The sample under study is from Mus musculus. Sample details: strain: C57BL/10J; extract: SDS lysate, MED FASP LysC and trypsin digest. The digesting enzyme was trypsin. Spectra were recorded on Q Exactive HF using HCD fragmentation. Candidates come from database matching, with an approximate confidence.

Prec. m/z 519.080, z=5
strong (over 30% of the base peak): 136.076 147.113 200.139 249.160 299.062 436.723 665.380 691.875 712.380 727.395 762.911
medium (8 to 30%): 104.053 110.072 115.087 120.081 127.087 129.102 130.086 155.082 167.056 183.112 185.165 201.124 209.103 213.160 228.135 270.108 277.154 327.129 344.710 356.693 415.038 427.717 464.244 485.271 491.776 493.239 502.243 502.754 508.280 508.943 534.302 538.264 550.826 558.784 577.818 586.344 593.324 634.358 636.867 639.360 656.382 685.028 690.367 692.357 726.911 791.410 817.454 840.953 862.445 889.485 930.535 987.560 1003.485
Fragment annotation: y1 at 147.113, y6++ at 344.710, y7 at 817.454, y8 at 930.535, y9++ at 534.302, y10++ at 577.818, y11++ at 634.358, y12++ at 691.875, y13++ at 727.395, y14++ at 762.911, y14+++ at 508.943, y16++ at 840.953, y17++ at 889.485, y17+++ at 593.324, b2 at 277.154, y1-H2O at 129.102, y1-NH3 at 130.086, a2 at 249.160, int GVA at 228.135, immonium H at 110.072, immonium Y at 136.076
Candidate: LYDIAHTPGVAADLSHIETRANVK - 99%
Molecular formula: C114H183N33O36; Theoretical neutral mass: 2590.3503 Da; Matched intensity: 41%; Bond coverage: 13 of 23; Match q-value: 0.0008; Observed mass: 2590.364 Da; Specificity: one end was not made by the enzyme; Stretches of unproven order: L1-Y2, D3-T7, G9-V10, T19-V23